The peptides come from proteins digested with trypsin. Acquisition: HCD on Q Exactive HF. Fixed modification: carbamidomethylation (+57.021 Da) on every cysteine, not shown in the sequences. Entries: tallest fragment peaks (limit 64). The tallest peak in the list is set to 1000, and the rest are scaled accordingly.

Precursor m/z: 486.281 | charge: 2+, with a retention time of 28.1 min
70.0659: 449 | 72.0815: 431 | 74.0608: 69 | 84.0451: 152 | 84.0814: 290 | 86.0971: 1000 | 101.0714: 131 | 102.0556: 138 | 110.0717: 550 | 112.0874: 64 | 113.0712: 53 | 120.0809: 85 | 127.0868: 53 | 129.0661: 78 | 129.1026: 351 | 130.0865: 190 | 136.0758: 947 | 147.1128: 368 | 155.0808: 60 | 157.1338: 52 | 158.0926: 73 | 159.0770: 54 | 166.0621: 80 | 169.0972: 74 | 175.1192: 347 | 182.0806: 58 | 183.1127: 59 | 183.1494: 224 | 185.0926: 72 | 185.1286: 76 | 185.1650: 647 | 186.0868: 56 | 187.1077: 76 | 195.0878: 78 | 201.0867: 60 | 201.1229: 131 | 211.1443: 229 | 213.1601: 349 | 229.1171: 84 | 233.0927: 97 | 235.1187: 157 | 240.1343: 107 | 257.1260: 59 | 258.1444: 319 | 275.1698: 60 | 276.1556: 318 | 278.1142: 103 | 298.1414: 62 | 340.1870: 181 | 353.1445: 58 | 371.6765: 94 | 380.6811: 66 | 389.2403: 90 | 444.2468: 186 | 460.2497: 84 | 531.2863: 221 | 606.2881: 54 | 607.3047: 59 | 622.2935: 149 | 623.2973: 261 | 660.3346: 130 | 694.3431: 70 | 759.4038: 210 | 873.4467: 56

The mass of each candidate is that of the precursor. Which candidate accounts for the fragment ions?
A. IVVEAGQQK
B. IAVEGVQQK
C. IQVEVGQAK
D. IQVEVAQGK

A, which is IVVEAGQQK. The counts of b and y ions that match are 7 for A, 3 for B, 1 for C and 1 for D.

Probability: 99%
Explained peaks: imm V = 72.0815, imm E-H2O = 84.0451, imm K-NH3 = 84.0814, imm L/I = 86.0971, imm Q = 101.0714, imm E = 102.0556, y1-H2O = 129.1026, y1-NH3 = 130.0865, y1 = 147.1128, a2 = 185.1650, b2 = 213.1601, internal AGQ = 257.1260, y2-NH3 = 258.1444, y2 = 275.1698, y4 = 460.2497, y5 = 531.2863, y6 = 660.3346, y7 = 759.4038